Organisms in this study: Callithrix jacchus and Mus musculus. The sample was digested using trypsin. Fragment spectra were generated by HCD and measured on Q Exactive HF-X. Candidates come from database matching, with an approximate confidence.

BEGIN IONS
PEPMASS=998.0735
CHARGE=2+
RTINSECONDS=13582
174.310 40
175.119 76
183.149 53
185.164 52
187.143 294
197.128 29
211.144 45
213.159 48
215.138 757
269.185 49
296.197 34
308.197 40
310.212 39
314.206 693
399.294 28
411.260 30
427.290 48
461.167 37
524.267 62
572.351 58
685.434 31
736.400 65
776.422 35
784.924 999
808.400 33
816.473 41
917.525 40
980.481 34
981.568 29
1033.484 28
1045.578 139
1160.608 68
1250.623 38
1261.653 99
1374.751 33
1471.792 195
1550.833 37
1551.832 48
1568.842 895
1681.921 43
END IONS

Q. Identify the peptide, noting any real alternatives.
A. TIVLPPLTDQTMIGNLLR - firm

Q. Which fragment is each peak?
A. 175.119 (y1), 183.149 (LP-CO internal), 185.164 (IV-CO internal), 187.143 (a2), 197.128 (b2-H2O), 211.144 (LP internal), 213.159 (IV internal), 215.138 (b2), 296.197 (b3-H2O), 308.197 (LPP internal), 310.212 (VLP internal), 314.206 (b3), 399.294 (a4), 427.290 (b4), 524.267 (PPLTD internal), 572.351 (y5), 685.434 (y6), 736.400 (y13++), 784.924 (y14++), 816.473 (y7), 917.525 (y8), 1045.578 (y9), 1160.608 (y10), 1261.653 (y11), 1471.792 (y13), 1550.833 (y14-H2O), 1551.832 (y14-H2O isotope), 1568.842 (y14), 1681.921 (y15)

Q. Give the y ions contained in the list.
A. y1, y5, y6, y7, y8, y9, y10, y11, y13, y14 and y15.